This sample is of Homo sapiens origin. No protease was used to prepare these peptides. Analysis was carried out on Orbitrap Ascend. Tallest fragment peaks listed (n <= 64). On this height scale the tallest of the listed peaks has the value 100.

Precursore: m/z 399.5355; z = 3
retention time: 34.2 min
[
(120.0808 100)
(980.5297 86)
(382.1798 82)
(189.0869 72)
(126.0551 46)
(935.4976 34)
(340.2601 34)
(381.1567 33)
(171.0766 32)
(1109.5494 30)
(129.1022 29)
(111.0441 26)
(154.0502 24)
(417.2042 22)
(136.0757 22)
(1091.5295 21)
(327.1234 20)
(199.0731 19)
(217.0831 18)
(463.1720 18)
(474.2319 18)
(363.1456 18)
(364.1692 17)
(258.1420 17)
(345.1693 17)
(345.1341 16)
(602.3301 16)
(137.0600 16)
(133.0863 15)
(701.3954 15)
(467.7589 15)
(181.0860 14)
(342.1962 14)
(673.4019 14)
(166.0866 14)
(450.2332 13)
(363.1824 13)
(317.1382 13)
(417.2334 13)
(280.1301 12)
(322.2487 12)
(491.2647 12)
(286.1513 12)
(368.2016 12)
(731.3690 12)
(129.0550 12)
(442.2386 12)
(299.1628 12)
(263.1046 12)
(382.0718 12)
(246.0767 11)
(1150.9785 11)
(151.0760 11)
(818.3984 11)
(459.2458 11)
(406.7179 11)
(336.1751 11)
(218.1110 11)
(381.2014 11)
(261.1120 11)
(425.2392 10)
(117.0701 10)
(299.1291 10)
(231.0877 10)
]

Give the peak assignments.
120.0808 → F immonium
166.0866 → y1
189.0869 → a2
199.0731 → b2-H2O
217.0831 → b2
263.1046 → y2-NH3
280.1301 → y2
450.2332 → b8-H2O++
459.2458 → b8++
474.2319 → internal-SRET
818.3984 → b7
980.5297 → y8
1091.5295 → y9-H2O
1109.5494 → y9

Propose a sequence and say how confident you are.
SESRETKVNF (prob. 0.99)